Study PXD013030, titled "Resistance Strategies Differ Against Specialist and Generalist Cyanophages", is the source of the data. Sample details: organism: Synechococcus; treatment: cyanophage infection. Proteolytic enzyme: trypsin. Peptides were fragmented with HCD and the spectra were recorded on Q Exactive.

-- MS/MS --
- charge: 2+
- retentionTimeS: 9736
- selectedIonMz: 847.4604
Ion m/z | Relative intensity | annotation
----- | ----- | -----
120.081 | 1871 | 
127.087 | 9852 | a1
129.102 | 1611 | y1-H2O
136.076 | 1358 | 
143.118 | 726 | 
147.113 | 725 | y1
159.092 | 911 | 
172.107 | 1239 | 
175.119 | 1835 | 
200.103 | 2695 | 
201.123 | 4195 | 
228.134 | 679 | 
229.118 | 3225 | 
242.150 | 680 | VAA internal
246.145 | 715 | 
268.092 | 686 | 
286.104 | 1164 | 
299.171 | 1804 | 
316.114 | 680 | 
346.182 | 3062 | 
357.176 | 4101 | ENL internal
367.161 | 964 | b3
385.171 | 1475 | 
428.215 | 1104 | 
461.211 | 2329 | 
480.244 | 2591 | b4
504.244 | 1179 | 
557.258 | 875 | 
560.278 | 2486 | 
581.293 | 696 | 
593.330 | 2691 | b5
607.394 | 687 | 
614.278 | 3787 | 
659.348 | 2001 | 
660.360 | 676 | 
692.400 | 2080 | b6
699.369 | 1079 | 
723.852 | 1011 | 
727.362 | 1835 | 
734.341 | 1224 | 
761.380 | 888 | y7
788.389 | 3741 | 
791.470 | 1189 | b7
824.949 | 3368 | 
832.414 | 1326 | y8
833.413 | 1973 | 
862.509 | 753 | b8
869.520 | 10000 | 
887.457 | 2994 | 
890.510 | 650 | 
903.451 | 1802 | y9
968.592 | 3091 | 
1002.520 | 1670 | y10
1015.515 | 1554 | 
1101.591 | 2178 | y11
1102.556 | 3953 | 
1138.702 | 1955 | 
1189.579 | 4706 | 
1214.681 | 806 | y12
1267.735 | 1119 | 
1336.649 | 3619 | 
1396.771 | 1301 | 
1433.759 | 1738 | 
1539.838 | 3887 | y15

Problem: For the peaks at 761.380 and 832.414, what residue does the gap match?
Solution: The separation is 71.034, consistent with alanine (A) at residue mass 71.037.

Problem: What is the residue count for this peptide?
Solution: Residue count: 16.

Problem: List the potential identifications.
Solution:
1. [Carbamidomethyl]-PPDLIVVAASNGENLK [85%]

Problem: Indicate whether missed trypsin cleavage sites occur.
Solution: No missed sites.

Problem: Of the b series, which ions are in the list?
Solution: b3, b4, b5, b6, b7 and b8.

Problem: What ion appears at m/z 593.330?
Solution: The signal at m/z 593.330 corresponds to b5, namely the first 5 residues (PPDLI), charge 1+.